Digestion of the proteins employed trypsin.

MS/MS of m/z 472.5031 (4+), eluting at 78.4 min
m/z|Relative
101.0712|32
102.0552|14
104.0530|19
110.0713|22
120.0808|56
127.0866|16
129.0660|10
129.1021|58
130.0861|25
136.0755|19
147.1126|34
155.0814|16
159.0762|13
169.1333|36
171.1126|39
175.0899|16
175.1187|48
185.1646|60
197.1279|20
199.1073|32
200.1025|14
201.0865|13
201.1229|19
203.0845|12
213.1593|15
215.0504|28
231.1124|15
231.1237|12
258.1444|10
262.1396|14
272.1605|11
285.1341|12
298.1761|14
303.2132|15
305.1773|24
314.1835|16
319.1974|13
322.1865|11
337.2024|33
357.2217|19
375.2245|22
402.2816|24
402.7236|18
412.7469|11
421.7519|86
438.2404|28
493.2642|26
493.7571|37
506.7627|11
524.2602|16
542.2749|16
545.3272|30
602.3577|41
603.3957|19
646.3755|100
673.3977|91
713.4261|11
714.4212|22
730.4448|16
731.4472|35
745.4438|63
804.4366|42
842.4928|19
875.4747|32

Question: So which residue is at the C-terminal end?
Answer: Arginine (R)

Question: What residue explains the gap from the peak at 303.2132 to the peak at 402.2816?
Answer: The two peaks differ by 99.0684; this matches valine (V), residue mass 99.0684.

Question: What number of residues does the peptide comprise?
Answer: It contains 17 residues.

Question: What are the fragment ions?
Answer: y1 at 175.1187 | y2 at 303.2132 | y3 at 402.2816 | y5 at 602.3577 | y6 at 673.3977 | y6++ at 337.2024 | y7 at 804.4366 | y7++ at 402.7236 | y8 at 875.4747 | y8++ at 438.2404 | b2 at 258.1444 | b4 at 542.2749 | b9++ at 506.7627 | y9-H2O++ at 493.2642 | y9-NH3++ at 493.7571 | b4-H2O at 524.2602 | a1 at 102.0552 | internal ITG at 272.1605 | imm Q at 101.0712 | imm M at 104.0530 | imm H at 110.0713 | imm F at 120.0808

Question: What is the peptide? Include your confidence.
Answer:
#1 EKHFITGAQAMAEAVKR (99%)

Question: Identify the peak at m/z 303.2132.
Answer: The annotation at m/z 303.2132 is y2, which stands for the last 2 residues (KR), charge 1+.

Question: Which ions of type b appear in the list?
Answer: b2, b4 and b9.

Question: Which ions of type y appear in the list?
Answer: y1, y2, y3, y5, y6, y7 and y8.

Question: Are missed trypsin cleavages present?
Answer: Cleavage did not occur after K2 and K16; the total is 2.